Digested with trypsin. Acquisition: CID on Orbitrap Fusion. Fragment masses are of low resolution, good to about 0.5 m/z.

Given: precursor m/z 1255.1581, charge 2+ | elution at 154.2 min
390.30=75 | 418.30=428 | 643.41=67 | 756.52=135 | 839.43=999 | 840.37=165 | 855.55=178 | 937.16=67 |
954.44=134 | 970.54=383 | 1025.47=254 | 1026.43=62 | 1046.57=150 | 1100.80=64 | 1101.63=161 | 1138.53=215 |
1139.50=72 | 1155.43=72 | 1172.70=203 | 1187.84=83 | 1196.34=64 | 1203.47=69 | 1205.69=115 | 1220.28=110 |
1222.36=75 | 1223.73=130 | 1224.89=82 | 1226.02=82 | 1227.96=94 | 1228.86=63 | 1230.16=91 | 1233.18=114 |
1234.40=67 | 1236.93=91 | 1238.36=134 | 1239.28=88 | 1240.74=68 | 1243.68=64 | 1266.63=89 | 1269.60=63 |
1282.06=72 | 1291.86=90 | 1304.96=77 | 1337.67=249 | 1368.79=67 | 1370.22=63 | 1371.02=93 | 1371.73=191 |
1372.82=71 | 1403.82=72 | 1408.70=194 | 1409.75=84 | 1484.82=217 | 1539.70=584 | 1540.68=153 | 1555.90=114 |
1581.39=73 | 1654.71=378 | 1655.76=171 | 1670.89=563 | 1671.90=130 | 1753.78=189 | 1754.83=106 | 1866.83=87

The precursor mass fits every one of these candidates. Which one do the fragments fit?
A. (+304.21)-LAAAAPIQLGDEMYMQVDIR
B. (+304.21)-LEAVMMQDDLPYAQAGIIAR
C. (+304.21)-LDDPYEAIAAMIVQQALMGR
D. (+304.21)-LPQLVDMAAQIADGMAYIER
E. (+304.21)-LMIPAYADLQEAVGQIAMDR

D, sequence (+304.21)-LPQLVDMAAQIADGMAYIER.

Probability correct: 0.99
Annotation:
- a1, 390.30
- b1, 418.30
- b3, 643.41
- b4, 756.52
- y7, 839.43
- y7 isotope, 840.37
- b5, 855.55
- y8, 954.44
- b6, 970.54
- y9, 1025.47
- y9 isotope, 1026.43
- y19^2+, 1046.57
- b7, 1101.63
- y10, 1138.53
- y10 isotope, 1139.50
- b8, 1172.70
- b9, 1243.68
- y11, 1266.63
- y12, 1337.67
- b10, 1371.73
- b10 isotope, 1372.82
- y13, 1408.70
- y13 isotope, 1409.75
- b11, 1484.82
- y14, 1539.70
- y14 isotope, 1540.68
- b12, 1555.90
- y15, 1654.71
- y15 isotope, 1655.76
- b13, 1670.89
- b13 isotope, 1671.90
- y16, 1753.78
- y16 isotope, 1754.83
- y17, 1866.83